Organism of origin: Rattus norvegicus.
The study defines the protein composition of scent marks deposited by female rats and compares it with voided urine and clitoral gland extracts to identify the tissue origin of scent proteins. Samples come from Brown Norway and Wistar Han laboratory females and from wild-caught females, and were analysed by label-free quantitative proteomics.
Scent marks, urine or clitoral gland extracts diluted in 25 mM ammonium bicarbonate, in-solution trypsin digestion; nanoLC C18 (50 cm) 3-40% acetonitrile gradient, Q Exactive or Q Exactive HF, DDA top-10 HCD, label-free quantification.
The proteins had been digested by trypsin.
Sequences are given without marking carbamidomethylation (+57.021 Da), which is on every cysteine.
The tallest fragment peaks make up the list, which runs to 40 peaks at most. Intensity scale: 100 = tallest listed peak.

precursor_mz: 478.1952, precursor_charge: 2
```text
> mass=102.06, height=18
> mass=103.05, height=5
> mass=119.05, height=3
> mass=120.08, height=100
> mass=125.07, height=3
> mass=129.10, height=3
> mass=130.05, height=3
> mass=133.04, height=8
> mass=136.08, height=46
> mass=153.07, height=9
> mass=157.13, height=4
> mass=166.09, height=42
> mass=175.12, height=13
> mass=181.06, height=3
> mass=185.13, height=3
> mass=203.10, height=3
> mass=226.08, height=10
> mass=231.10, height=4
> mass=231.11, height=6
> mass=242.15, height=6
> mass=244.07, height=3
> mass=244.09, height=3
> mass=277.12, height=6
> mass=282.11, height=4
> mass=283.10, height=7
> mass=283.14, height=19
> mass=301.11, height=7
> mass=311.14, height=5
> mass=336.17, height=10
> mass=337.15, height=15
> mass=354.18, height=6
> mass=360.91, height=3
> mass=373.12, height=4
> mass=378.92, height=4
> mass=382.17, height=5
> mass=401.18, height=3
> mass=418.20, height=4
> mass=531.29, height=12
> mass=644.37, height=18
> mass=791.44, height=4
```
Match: not identified